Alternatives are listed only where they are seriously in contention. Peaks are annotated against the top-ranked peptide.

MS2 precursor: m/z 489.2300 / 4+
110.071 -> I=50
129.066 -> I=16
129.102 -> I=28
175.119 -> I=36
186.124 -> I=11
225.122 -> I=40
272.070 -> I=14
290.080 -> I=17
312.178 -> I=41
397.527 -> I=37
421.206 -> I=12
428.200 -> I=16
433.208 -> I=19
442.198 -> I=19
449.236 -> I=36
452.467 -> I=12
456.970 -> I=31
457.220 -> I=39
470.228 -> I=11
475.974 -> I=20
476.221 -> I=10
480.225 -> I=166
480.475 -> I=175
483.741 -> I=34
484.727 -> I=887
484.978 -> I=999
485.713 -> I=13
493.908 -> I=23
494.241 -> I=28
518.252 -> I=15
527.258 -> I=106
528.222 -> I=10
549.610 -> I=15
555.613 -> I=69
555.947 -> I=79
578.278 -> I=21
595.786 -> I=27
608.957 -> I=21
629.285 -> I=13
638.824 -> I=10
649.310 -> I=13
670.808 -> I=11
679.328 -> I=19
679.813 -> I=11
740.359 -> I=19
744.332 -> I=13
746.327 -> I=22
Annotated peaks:
  110.071 immonium H
  175.119 y1
  186.124 int GK
  225.122 y3++
  272.070 b2-H2O
  290.080 b2
  312.178 y2
  397.527 y10+++
  421.206 y11+++
  442.198 b8-H2O++
  449.236 y3
  456.970 y16++++
  457.220 y16++++ 13C
  470.228 y12+++
  483.741 y8++
  484.727 precursor-H2O++++
  484.978 precursor-NH3++++
  485.713 b9-H2O++
  493.908 y13+++
  494.241 y13+++ 13C
  518.252 y9-H2O++
  527.258 y9++
  528.222 b5-H2O
  555.613 y15+++
  555.947 y15+++ 13C
  578.278 y4
  595.786 y10++
  608.957 y16+++
  629.285 b12-H2O++
  679.328 y5
  679.813 b13-H2O++
  740.359 y13++
  744.332 b14-H2O++
  746.327 b7-H2O
Candidate peptides:
1) EC[Carbamidomethyl]GKAFAHSSSLTEHHR (0.99)
Modified residues: carbamidomethylation on C2
Chemical formula: C81H124N28O27S
Monoisotopic mass: 1952.8911 Da
Precursor mass error: -0.1 ppm
Bond coverage: 13 of 16
Precursor neutral mass: 1952.891 Da
Stretches of unproven order: G3-K4, S10-L12

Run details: Sample details: run type: standard. The spectra were recorded with HCD fragmentation. The sample consists of synthetic peptides.